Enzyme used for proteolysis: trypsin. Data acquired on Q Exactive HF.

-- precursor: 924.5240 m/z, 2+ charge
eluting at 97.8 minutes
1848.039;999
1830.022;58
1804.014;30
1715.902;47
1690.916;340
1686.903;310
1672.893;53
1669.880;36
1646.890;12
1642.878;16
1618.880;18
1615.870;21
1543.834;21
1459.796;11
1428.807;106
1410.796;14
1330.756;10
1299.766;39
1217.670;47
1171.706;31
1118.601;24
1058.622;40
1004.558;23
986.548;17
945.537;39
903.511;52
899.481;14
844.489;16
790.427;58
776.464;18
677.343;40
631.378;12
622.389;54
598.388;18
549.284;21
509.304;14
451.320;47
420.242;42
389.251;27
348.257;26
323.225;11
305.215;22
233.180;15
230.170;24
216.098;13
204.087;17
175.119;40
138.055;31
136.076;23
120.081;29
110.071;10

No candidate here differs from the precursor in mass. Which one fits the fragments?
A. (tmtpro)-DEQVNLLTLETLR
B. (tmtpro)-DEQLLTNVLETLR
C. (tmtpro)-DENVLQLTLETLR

B - (tmtpro)-DEQLLTNVLETLR.

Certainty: 0.99
Annotation: 175.119 is y1, 305.215 is whole tag, 389.251 is y3, 420.242 is b1, 549.284 is b2, 631.378 is y5, 677.343 is b3, 790.427 is b4, 844.489 is y7, 903.511 is b5, 945.537 is y8, 986.548 is b6-18, 1004.558 is b6, 1058.622 is y9, 1118.601 is b7, 1171.706 is y10, 1217.670 is b8, 1299.766 is y11, 1330.756 is b9, 1410.796 is y12-18, 1428.807 is y12, 1459.796 is b10, 1848.039 is p